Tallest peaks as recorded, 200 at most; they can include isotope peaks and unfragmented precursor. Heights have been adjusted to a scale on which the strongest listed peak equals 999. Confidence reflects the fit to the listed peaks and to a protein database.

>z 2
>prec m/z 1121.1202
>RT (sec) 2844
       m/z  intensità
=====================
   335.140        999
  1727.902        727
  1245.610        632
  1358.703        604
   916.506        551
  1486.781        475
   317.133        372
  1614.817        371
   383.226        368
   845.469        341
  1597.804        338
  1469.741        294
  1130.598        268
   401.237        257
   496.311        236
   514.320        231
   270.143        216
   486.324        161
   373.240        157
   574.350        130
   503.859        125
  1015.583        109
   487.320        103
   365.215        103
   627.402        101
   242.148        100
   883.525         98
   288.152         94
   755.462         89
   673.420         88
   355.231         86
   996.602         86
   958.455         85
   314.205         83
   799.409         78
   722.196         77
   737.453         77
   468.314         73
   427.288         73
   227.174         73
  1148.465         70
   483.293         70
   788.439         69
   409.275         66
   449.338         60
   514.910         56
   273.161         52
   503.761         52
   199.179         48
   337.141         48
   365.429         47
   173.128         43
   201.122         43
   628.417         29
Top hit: LSSIILQQLDDVAGDVSGLAVK 0.99
Precursor mass error: -0.2 ppm
Share of listed intensity explained: 78%
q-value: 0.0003
Peaks accounted for: 173.128 (a2) | 199.179 (internal II-CO) | 201.122 (b2) | 227.174 (internal II) | 242.148 (internal LQ) | 270.143 (b3-H2O) | 288.152 (b3) | 314.205 (internal SII) | 355.231 (internal ILQ) | 373.240 (a4) | 383.226 (b4-H2O) | 401.237 (b4) | 427.288 (internal SIIL) | 468.314 (internal IILQ) | 483.293 (internal ILQQ) | 486.324 (a5) | 487.320 (y5) | 496.311 (b5-H2O) | 514.320 (b5) | 574.350 (y6) | 627.402 (b6) | 673.420 (y7) | 737.453 (b7-H2O) | 755.462 (b7) | 788.439 (y8) | 799.409 (y16-NH3 2+) | 845.469 (y9) | 883.525 (b8) | 916.506 (y10) | 996.602 (b9) | 1015.583 (y11) | 1130.598 (y12) | 1245.610 (y13) | 1358.703 (y14) | 1469.741 (y15-NH3) | 1486.781 (y15) | 1597.804 (y16-NH3) | 1614.817 (y16) | 1727.902 (y17)

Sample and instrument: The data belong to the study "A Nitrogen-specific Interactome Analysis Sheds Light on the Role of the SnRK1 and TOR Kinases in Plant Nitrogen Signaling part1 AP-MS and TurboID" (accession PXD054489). The sample comes from Arabidopsis thaliana. The enzyme used for digestion was trypsin. The experiment used Q Exactive as its mass spectrometer.